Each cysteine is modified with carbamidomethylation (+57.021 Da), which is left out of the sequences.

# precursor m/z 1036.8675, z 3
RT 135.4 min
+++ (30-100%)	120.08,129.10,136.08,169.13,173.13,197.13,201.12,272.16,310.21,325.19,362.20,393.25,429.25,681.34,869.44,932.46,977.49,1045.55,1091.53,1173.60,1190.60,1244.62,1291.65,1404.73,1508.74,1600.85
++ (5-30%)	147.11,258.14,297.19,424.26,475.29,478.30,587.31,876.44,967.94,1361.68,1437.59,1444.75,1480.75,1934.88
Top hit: TIM[Oxidation]DRWILQMGFPVITVNTNTGEISQK, 99%
PTMs: oxidation on M3; Elemental formula: C137H222N36O42S2; Theoretical neutral mass: 3107.5784 Da; Matched intensity: 68%; Source protein: Aminopeptidase N (Anpep, P97449); Taxon: Mus musculus
Peak annotations: Imm-F 120.08, y1-H2O 129.10, y1 147.11, TV-CO internal 173.13, b2-H2O 197.13, TV internal 201.12, y2-NH3 258.14, PVI internal 310.21, y3 362.20, y4 475.29, b9 2+ 587.31, b11 2+ 681.34, y8 876.44, b7 932.46, y9 977.49, b8 1045.55, y10 1091.53, b9 1173.60, y11 1190.60, b22-NH3 2+ 1244.62, y12 1291.65, b11 1361.68, y13 1404.73, b12-CH4SO 1444.75, a12 1480.75, b12 1508.74, y15 1600.85

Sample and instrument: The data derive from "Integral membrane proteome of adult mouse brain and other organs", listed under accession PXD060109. The material is from Mus musculus. Conditions of this sample: genotype: wild type; material: intestine; extract: integral membrane fraction (carbonate-extracted); time: adult. Digested with trypsin.